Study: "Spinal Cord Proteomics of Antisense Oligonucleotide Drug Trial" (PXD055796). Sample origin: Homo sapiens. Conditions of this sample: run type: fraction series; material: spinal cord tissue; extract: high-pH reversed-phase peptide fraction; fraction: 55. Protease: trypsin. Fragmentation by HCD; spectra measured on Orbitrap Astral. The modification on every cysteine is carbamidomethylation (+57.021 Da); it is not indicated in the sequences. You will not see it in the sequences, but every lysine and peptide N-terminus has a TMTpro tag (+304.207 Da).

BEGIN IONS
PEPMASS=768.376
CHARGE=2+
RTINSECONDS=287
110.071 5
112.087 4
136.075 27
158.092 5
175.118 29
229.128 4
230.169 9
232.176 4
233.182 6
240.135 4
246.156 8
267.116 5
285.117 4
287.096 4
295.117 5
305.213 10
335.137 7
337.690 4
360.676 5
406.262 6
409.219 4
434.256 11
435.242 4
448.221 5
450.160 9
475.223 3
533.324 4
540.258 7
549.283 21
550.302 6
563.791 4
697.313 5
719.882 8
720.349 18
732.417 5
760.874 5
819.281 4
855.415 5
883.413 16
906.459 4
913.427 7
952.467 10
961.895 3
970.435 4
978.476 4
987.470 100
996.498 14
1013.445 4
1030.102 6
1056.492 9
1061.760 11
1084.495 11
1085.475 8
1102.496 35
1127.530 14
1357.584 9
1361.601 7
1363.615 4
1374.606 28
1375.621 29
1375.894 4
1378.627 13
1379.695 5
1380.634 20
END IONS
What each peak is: imm. R-NH3 at 112.087 | imm. Y at 136.075 | y(1)-NH3 at 158.092 | y(1) at 175.118 | y(2)-NH3 at 229.128 | y(2) at 246.156 | int. N[+0.9840]GN at 287.096 | cleaved tag at 305.213 | int. GNY at 335.137 | a(1) at 406.262 | y(3) at 409.219 | b(1) at 434.256 | int. GNYI at 448.221 | int. N[+0.9840]GNY at 450.160 | y(4) at 540.258 | b(2) at 549.283 | b(4) at 720.349 | a(5) at 855.415 | b(5) at 883.413 | y(7)-NH3 at 913.427 | y(8)-NH3 at 970.435 | b(6)-H2O at 978.476 | y(8) at 987.470 | b(6) at 996.498 | y(9)-NH3 at 1085.475 | y(9) at 1102.496 | b(7) at 1127.530
Interpretation: EN[+0.9840]GNYIMYAR [very strong]
Elemental formula: C61[13C]7H103N15[15N]2O21S
Calculated monoisotopic mass: 1534.7411 Da
Share of listed intensity explained: 58%
Backbone bonds with an ion: 8 of 9
Protein: Disintegrin and metalloproteinase domain-containing protein 10 (ADAM10, O14672)
Location: 411-420
Neutral mass: 1534.737 Da
Residues the ladder does not order: G3-N4